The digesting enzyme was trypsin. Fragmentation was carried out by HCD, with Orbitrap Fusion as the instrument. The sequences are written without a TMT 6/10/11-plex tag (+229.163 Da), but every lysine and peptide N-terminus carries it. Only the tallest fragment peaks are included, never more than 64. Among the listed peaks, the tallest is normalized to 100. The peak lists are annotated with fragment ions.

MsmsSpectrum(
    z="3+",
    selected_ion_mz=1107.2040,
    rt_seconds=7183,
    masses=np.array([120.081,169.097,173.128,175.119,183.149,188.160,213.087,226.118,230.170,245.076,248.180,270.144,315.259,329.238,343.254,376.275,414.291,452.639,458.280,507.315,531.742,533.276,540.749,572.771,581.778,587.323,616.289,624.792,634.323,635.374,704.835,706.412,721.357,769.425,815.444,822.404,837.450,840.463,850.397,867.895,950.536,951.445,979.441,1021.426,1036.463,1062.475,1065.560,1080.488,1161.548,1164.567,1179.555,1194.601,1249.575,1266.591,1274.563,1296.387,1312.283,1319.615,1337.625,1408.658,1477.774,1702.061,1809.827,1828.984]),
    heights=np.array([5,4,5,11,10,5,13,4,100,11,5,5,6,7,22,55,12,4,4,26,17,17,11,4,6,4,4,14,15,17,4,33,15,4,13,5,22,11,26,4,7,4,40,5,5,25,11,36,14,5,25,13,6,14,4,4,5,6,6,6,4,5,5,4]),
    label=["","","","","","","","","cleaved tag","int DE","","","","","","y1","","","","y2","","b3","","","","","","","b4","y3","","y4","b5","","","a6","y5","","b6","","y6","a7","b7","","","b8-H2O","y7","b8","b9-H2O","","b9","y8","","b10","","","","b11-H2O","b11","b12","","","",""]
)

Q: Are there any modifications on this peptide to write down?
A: Nope.

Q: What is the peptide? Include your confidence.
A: SSETSEETVSAATADETSLEDLMAQMK
Chance of being right: 90%

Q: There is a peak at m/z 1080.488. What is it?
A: The ion observed at m/z 1080.488 is b8. It represents the first 8 residues (SSETSEET), charge 1+.